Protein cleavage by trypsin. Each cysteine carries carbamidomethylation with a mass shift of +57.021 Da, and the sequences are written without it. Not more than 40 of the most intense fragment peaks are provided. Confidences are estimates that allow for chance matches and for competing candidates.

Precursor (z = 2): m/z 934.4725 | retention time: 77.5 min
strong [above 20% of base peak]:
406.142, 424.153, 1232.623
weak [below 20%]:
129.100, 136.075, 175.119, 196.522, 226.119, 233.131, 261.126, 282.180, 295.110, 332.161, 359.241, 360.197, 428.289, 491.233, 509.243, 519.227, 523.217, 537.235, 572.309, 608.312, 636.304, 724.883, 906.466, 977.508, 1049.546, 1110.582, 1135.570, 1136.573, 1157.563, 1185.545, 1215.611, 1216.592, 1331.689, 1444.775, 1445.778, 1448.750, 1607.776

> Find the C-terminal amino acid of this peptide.
Arginine, symbol R.

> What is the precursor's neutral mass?
The calculation (m/z − 1.00728) × 2 returns 1866.930 Da.

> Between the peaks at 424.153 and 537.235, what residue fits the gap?
The difference is 113.082, which corresponds to leucine or isoleucine (L/I), residue mass 113.084.

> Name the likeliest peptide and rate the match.
EFM(ox)IVPSAAPSFSEALR (fairly confident, 90%)

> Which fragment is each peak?
175.119: y1+
233.131: internal M(ox)I-CO
261.126: internal M(ox)I
295.110: internal FM(ox)
332.161: internal PSF
359.241: y3+
360.197: internal M(ox)IV
406.142: b3-H2O+
424.153: b3+
509.243: a4+
519.227: b4-H2O+
537.235: b4+
572.309: b5-CH4SO+
608.312: a5+
636.304: b5+
906.466: y8+
977.508: y9+
1135.570: y11+
1136.573: y11+ isotope
1232.623: y12+
1331.689: y13+
1444.775: y14+

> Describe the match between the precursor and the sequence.
Taking 934.4666 as the calculated m/z, the error equals +6.3 ppm.